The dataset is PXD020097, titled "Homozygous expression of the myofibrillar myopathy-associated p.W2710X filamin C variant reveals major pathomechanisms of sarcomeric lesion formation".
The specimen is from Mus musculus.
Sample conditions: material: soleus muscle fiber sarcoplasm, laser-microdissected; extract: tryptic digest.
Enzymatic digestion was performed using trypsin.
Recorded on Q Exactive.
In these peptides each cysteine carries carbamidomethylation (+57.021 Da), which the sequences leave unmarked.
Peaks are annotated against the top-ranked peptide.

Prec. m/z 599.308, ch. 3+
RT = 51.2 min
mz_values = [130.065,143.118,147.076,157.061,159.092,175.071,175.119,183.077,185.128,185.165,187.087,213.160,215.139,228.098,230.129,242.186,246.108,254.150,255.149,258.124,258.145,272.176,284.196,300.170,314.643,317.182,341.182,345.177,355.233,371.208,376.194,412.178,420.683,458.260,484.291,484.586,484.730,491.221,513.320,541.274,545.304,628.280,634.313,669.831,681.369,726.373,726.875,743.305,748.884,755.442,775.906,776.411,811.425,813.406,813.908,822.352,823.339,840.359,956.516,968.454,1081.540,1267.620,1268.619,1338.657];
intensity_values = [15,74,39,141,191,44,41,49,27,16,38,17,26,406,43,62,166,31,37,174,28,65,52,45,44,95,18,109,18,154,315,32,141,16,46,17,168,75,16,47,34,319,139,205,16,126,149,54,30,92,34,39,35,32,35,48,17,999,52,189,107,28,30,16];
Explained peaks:
* 175.119 = y1 +R
* 376.194 = y4 +GGS
* 491.221 = y5 +D
* 628.280 = y6 +H
* 314.643 = y6^2
* 743.305 = y7 +D
* 840.359 = y8 +P
* 420.683 = y8^2
* 968.454 = y9 +K
* 484.730 = y9^2
* 1081.540 = y10 +L
* 541.274 = y10^2
* 1267.620 = y11 +W
* 634.313 = y11^2
* 1338.657 = y12 +A
* 669.831 = y12^2
* 726.373 = y13^2 +L
* 775.906 = y14^2 +V
* 811.425 = y15^2 +A
* 175.071 = b2 +SS
* 246.108 = b3 +A
* 345.177 = b4 +V
* 458.260 = b5 +L
* 822.352 = y8-H2O
* 823.339 = y8-NH3
* 157.061 = b2-H2O
* 228.098 = b3-H2O
* 147.076 = a2
* 317.182 = a4
* 185.128 = int(LA)
* 185.165 = int(VL-CO)
* 213.160 = int(VL)
* 230.129 = int(AW-CO)
* 242.186 = int(LK)
* 258.124 = int(AW)
* 258.145 = int(SAV)
* 272.176 = int(WL-CO)
* 284.196 = int(AVL)
* 300.170 = int(WL)
* 341.182 = int(KPD)
* 355.233 = int(AVLA)
* 371.208 = int(LAW)
* 484.291 = int(LAWL)
* 159.092 = W immonium
* 726.875 = y13^2+i
* 776.411 = y14^2+i
* 1268.619 = y11+i
Peptide candidates:
#1 SSAVLAWLKPDHDGGSR 0.99
Modifications: none; Chemical formula: C78H122N24O25; Calculated monoisotopic mass: 1794.9013 Da; Share of listed intensity explained: 89%; Cleavages seen: 13 of 16; Protein's organism: Mus musculus; Precursor neutral mass: 1794.902 Da